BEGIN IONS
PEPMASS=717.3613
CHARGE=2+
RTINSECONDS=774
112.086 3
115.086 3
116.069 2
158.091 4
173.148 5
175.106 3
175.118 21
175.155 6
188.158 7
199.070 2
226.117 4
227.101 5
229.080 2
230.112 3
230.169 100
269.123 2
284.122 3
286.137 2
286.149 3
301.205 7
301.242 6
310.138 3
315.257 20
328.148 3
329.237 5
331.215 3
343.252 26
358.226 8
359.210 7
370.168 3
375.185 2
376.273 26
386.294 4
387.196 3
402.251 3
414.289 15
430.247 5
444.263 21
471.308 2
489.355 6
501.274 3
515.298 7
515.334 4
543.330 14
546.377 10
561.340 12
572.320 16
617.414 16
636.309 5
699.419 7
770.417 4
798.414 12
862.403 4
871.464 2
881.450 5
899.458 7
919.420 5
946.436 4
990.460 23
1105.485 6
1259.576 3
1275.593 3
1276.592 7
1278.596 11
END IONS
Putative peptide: [+229.1629]-VDAGPETMTQR (99%)
Modified residues: a TMT 6/10/11-plex tag on the N-terminus; Elemental formula: C56[13C]4H101N16[15N]O21S; Precursor error: -7.2 ppm; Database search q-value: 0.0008; Precursor neutral mass: 1432.708 Da; Order not shown by the fragments: P5-E6, M8-Q10
Fragment matches:
- 112.086: imm. R-17
- 158.091: y1-17
- 175.118: y1
- 226.117: int. AGP
- 230.169: tag ion
- 284.122: int. GPE
- 286.149: y2-17
- 301.242: a1
- 310.138: int. PET-18
- 328.148: int. PET
- 329.237: b1
- 387.196: y3-17
- 444.263: b2
- 515.298: b3
- 572.320: b4
- 636.309: y5
- 770.417: a6
- 798.414: b6
- 862.403: y7
- 871.464: a7
- 881.450: b7-18
- 899.458: b7
- 919.420: y8
- 990.460: y9
- 1105.485: y10

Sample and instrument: Digestion protease: trypsin. MS2 fragmentation method: HCD.